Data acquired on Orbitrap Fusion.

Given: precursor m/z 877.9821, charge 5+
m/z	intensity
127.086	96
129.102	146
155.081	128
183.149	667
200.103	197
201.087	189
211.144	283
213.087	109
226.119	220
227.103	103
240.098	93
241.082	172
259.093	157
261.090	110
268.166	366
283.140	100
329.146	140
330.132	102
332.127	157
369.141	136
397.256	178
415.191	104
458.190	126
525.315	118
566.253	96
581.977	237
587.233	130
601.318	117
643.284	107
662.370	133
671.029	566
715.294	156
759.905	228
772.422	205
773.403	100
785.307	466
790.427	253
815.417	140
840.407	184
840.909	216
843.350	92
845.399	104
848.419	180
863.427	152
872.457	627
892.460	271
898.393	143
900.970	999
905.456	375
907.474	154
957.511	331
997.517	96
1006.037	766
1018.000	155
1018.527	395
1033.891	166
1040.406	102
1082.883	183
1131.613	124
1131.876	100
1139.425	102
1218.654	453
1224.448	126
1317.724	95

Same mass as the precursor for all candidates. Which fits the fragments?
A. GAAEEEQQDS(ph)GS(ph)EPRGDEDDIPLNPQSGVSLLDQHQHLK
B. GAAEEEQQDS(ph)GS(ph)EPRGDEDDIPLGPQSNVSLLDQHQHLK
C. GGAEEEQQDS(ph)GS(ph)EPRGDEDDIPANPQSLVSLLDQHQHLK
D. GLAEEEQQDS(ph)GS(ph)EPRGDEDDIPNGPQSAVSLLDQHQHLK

B = GAAEEEQQDS(ph)GS(ph)EPRGDEDDIPLGPQSNVSLLDQHQHLK. How many b and y ions does each candidate match? 20 for A, 23 for B, 9 for C and 10 for D.

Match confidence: near certain
Identified fragments: {"internal GP-CO": 127.086, "y1-H2O": 129.102, "internal GP": 155.081, "internal IP-CO": 183.149, "b3": 200.103, "internal AE": 201.087, "internal IP": 211.144, "internal PQ": 226.119, "internal EP": 227.103, "internal EE-H2O": 241.082, "internal EE": 259.093, "internal PLG": 268.166, "internal GPQ": 283.140, "b4": 329.146, "internal AEE": 330.132, "y3": 397.256, "b5": 458.190, "y4": 525.315, "y15+++": 581.977, "b6": 587.233, "y10-NH3++": 601.318, "y5": 662.370, "y18+++": 671.029, "b7": 715.294, "y13++": 759.905, "y6-NH3": 773.403, "y6": 790.427, "y14-NH3++": 815.417, "b8": 843.350, "y15++": 872.457, "y16-NH3++": 892.460, "y16++": 900.970, "y7": 905.456, "y17++": 957.511, "y18-NH3++": 997.517, "y18++": 1006.037, "y8": 1018.527, "b20-H3PO4++": 1082.883, "y9": 1131.613, "b20++": 1131.876, "b21-H3PO4++": 1139.425, "y10": 1218.654, "y11": 1317.724}